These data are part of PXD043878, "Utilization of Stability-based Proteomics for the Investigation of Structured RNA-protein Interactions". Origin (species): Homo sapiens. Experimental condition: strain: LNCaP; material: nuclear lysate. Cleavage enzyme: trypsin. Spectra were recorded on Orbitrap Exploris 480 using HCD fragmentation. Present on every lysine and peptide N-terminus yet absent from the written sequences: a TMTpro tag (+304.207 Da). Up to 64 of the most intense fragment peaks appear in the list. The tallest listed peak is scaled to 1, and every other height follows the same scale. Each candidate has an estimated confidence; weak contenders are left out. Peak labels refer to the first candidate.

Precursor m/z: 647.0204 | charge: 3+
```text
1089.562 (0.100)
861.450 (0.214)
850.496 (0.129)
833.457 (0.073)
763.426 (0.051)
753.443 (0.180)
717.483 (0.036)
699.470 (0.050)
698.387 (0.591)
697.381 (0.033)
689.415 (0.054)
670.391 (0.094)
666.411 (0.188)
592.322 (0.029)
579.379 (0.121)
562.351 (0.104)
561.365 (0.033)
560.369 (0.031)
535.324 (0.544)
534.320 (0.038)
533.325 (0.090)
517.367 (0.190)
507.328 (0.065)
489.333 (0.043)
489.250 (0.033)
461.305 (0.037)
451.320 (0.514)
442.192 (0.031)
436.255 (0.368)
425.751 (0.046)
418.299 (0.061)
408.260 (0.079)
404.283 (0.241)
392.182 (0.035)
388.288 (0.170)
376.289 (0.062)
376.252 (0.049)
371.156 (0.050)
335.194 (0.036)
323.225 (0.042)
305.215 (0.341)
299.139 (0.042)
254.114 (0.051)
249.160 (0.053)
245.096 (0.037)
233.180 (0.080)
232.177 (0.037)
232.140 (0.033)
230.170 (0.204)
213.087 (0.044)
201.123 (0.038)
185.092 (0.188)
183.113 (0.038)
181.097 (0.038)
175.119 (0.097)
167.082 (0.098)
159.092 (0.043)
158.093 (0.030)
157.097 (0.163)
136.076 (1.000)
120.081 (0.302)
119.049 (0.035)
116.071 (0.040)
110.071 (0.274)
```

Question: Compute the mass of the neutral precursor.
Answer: 1938.039 Da, which is the difference m/z − 1.00728 multiplied by 3.

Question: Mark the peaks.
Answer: y_1 = 451.320, y_2 = 579.379, y_3 = 666.411, y_4 = 753.443, y_5 = 850.496, y_5 2+ = 425.751, b_1 = 436.255, b_2 = 535.324, b_3 = 698.387, b_4 = 861.450, b_6 = 1089.562, y_2-H2O = 561.365, y_2-NH3 = 562.351, a_1 = 408.260, a_2 = 507.328, a_3 = 670.391, a_4 = 833.457, PS-CO internal = 157.097, PS-H2O internal = 167.082, PS internal = 185.092, DP internal = 213.087, YLD internal = 392.182, immonium Y = 136.076, tag ion = 305.215

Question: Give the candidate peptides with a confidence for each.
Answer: MVYYLDPSSQK
Est. probability: 99%
Could also be: none close

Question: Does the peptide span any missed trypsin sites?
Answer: None.

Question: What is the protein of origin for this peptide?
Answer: N-alpha-acetyltransferase 15, NatA auxiliary subunit (NAA15, Q9BXJ9), residues 771 to 781.

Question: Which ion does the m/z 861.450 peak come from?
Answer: The signal at m/z 861.450 is annotated b_4: the first 4 residues (MVYY), charge 1+.